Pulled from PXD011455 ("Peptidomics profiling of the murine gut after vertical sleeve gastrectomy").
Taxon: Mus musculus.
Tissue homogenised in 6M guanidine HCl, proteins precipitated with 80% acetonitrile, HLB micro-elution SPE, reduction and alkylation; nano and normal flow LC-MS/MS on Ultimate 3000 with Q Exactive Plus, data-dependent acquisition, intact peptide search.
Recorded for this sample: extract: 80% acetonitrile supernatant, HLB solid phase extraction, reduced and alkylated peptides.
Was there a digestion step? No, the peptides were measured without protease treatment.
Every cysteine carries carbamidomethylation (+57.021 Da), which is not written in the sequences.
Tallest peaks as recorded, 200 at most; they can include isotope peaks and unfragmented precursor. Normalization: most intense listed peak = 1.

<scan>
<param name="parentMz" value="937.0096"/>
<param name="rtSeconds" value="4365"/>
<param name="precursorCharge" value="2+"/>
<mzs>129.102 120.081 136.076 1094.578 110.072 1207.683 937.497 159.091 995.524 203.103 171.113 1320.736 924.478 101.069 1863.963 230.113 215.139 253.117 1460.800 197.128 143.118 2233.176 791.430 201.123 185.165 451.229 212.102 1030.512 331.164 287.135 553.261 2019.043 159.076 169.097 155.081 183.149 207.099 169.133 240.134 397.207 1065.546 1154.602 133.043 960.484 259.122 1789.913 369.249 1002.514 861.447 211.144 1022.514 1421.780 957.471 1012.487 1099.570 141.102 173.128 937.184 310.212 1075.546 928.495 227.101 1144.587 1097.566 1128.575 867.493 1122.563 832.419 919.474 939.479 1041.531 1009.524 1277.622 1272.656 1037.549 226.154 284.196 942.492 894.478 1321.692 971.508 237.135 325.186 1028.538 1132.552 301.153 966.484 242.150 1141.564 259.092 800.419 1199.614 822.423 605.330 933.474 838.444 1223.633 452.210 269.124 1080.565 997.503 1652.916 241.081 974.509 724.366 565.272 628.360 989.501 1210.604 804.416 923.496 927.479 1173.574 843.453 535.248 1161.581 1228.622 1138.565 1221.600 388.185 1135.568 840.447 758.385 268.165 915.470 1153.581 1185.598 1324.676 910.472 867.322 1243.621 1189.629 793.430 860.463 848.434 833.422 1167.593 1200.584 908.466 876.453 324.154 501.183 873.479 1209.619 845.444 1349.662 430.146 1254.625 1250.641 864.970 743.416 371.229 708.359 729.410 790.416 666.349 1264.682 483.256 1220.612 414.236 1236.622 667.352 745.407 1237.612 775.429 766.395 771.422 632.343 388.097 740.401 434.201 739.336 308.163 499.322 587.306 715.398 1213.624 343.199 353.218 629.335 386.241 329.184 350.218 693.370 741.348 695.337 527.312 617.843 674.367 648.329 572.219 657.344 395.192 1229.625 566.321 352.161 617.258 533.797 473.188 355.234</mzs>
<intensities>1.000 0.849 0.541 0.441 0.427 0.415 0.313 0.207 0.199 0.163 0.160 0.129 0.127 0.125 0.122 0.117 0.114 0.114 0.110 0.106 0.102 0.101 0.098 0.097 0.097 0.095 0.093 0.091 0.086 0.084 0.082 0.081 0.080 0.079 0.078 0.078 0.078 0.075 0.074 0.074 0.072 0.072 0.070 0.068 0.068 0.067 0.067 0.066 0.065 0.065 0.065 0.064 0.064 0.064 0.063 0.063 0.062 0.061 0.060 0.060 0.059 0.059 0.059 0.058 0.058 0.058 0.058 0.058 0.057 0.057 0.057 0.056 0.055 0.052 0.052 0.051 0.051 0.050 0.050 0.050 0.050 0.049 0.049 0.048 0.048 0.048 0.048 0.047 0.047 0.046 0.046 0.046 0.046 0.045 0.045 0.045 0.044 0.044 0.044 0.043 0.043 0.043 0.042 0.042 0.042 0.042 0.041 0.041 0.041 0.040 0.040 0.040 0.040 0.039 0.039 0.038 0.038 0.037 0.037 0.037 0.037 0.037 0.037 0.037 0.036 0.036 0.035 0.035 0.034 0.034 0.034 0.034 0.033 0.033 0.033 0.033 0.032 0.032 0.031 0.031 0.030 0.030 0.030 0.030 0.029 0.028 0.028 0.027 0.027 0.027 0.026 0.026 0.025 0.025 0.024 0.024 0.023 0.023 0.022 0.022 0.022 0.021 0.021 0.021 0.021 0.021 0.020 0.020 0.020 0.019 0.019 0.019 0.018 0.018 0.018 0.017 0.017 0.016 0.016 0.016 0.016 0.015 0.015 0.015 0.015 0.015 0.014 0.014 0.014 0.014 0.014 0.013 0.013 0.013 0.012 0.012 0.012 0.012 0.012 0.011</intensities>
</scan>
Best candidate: AVLSKEYGFVLLTGAASF
Conf.: very high, 99%
Elemental formula: C89H137N19O25 | Error: +0.7 ppm | Explained intensity: 31% | Bonds covered: 15 of 17 | From protein: Glutathione S-transferase 3, mitochondrial (Mgst3, Q9CPU4) | Location: 2-19 | Organism: Mus musculus | Precursor neutral mass: 1872.005 Da
Peak annotations:
  120.08 immonium F
  136.08 immonium Y
  143.12 a2
  171.11 b2
  212.10 internal TGA-H2O
  230.11 internal TGA
  253.12 y2
  284.20 b3
  287.14 internal GAAS
  324.15 y3
  343.20 internal LTGA
  353.22 b4-H2O
  371.23 b4
  395.19 y4
  434.20 y5-H2O
  452.21 y5
  499.32 b5
  535.25 y6-H2O
  553.26 y6
  628.36 b6
  648.33 y7-H2O
  666.35 y7
  667.35 y7 M+1
  775.43 b15++
  791.43 b7
  843.45 y16-NH3++
  845.44 b17-H2O++
  848.43 b8
  928.50 parent-NH3++
  995.52 b9
  1094.58 b10
  1207.68 b11
  1320.74 b12
  1421.78 b13
  1460.80 b14-H2O